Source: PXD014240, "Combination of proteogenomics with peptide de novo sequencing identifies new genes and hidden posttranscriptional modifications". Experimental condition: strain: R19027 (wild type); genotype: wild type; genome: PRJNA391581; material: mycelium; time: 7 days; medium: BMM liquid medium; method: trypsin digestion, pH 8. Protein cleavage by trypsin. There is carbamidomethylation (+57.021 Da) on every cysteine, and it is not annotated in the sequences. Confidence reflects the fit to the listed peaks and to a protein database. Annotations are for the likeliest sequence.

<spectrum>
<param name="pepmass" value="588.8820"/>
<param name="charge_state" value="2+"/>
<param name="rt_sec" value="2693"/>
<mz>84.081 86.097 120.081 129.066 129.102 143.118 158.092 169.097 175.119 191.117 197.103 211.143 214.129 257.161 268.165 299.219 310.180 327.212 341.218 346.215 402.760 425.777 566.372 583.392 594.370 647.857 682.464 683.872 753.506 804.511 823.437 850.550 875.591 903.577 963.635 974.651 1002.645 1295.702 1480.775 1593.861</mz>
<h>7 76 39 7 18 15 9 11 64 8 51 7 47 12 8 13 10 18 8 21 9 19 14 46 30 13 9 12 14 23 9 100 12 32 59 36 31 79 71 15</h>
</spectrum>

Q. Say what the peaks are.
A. y8 850.550 | L/I immonium 86.097 | y1 175.119 | y9 963.635 | b2-NH3 197.103 | b2 214.129 | y5 583.392 | a10 974.651 | b9 903.577 | b10 1002.645 | b6 594.370 | b8 804.511 | b7 2+ 346.215 | y8 2+ 425.777 | b3 327.212 | y7 753.506 | y5-NH3 566.372 | a3 299.219 | y2-NH3 257.161 | internal PA 169.097 | y6 682.464 | b8 2+ 402.760 | y1-NH3 158.092 | internal PAV 268.165 | internal LP 211.143

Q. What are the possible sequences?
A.
- GRLPAVPIVVR (firm, 99%)

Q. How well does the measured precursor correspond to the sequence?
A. Calculated m/z: 588.8824; error: -0.7 ppm.